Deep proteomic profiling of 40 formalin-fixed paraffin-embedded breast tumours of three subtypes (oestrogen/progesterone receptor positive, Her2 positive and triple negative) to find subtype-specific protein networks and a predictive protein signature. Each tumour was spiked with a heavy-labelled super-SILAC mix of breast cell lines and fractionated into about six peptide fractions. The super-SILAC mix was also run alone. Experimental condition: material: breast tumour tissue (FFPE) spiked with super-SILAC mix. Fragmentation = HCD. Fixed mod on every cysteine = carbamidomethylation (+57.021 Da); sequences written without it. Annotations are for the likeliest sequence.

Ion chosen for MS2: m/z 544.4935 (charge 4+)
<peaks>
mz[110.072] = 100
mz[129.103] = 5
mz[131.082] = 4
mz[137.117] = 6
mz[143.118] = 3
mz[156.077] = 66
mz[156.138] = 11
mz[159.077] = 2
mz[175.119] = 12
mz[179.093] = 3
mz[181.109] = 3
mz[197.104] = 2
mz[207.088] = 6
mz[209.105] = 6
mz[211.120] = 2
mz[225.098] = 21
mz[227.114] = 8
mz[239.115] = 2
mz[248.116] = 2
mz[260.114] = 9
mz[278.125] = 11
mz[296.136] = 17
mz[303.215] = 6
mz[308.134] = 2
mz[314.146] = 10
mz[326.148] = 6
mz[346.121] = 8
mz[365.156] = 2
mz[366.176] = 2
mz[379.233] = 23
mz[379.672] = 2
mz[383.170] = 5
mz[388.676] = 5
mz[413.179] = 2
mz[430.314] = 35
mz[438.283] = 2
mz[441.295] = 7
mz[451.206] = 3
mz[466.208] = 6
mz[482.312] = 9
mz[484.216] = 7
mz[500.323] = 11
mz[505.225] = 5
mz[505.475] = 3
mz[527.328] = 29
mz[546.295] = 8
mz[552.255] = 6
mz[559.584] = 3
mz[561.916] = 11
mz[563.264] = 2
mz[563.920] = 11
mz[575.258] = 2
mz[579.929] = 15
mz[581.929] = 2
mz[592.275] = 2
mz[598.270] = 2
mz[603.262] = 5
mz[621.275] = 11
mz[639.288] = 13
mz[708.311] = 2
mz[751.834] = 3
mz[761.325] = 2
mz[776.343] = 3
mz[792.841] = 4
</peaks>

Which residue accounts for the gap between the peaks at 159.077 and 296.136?
The spacing of 137.059 matches histidine (H), whose residue mass is 137.059.

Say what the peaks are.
{"y1 +H": 156.077, "y2 +A": 227.114, "y3 +S": 314.146, "y4 +H": 451.206, "y5 +T": 552.255, "y6 +S": 639.288, "y7 +H": 776.343, "y7^2": 388.676, "y13^3": 466.208, "y15^2 +ST": 792.841, "y17^3 +AH": 598.270, "b2 +AS": 159.077, "b3 +H": 296.136, "b4 +S": 383.170, "b18^3": 621.275, "y2-H2O": 209.105, "y7-H2O^2": 379.672, "b3-H2O": 278.125, "b4-H2O": 365.156, "a2": 131.082, "internal SH-CO": 197.104, "internal SH-H2O": 207.088, "internal TH-CO": 211.120, "internal SH": 225.098, "internal TH": 239.115, "internal HST-H2O": 308.134, "internal HST": 326.148, "internal STHS": 413.179, "immonium H": 110.072}

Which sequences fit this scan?
ASHSAHSTHSAHSTHSTHSAH (very strong, 99%)